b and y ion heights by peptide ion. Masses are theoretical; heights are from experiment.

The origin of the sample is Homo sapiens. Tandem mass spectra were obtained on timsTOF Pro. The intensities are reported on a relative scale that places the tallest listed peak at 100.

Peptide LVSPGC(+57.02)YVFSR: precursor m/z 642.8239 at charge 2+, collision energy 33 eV
262.151 100 y_2
409.219 80 y_3
454.266 88 b_5
508.288 45 y_4
614.297 52 b_6
671.351 77 y_5
831.382 35 y_6
888.403 49 y_7
985.456 48 y_8
1072.488 73 y_9

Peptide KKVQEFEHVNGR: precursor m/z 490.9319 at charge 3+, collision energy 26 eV
346.183 40 y_3
445.243 39 b_7^2+
445.252 75 y_4
558.265 34 y_9^2+
582.311 88 y_5
607.799 100 y_10^2+
671.847 60 y_11^2+
858.422 67 y_7
889.478 52 b_7
987.464 63 y_8

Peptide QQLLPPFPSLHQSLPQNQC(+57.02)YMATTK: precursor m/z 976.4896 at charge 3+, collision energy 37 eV
370.208 100 b_3
420.245 20 y_4
483.293 52 b_4
551.286 33 y_5
580.345 11 b_5
671.300 41 y_11^2+
714.349 27 y_6
824.466 22 b_7
874.380 24 y_7
906.494 21 b_16^2+
1052.501 34 y_18^2+
1174.562 47 y_20^2+
1223.088 39 y_21^2+
1279.630 41 y_22^2+
1341.593 42 y_11